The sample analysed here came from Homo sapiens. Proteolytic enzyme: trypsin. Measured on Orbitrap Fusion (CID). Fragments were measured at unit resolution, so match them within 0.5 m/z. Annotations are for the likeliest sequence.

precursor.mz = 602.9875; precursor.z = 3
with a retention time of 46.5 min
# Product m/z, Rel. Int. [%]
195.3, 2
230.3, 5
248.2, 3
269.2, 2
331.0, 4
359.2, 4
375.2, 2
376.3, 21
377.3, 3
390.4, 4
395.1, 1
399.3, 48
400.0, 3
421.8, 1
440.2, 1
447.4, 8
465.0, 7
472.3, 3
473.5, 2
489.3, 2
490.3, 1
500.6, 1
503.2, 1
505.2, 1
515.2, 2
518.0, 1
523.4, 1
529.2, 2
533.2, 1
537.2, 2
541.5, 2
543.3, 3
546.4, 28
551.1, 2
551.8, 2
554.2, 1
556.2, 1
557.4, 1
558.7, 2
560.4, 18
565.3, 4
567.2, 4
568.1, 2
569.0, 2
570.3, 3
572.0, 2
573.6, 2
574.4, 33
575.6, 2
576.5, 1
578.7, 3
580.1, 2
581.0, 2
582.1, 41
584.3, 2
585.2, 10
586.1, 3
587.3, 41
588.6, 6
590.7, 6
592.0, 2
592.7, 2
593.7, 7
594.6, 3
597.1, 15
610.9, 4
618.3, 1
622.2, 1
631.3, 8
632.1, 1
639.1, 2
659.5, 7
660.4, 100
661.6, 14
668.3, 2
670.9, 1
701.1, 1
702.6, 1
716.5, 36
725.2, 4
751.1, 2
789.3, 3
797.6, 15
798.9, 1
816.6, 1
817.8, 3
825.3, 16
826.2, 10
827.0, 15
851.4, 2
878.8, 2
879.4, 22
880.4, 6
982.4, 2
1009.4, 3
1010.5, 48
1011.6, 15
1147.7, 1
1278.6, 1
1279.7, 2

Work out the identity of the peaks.
376.3: y1+, 377.3: y1+ M+1, 399.3: y5++, 465.0: y6++, 472.3: b2+, 546.4: y2+, 565.3: b7-H2O++, 574.4: b7++, 587.3: b3+, 593.7: b8-H2O++, 597.1: precursor-H2O+++, 610.9: y8++, 631.3: b9++, 659.5: y9-H2O++, 660.4: y4+, 661.6: y4+ M+1, 668.3: y9++, 716.5: b10++ or b4+, 797.6: y5+, 879.4: b5+, 880.4: b5+ M+1, 1010.5: b6+, 1011.6: b6+ M+1

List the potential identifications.
[+229.1629]-ELDEYMHGGK[+42.0106]K[+229.1629] (confidence 0.99)

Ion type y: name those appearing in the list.
y1, y2, y4, y5, y6, y8 and y9.

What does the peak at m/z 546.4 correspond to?
mz=546.4; ion=y2+; description=the last 2 residues (KK), charge 1+

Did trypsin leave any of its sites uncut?
The peptide contains none.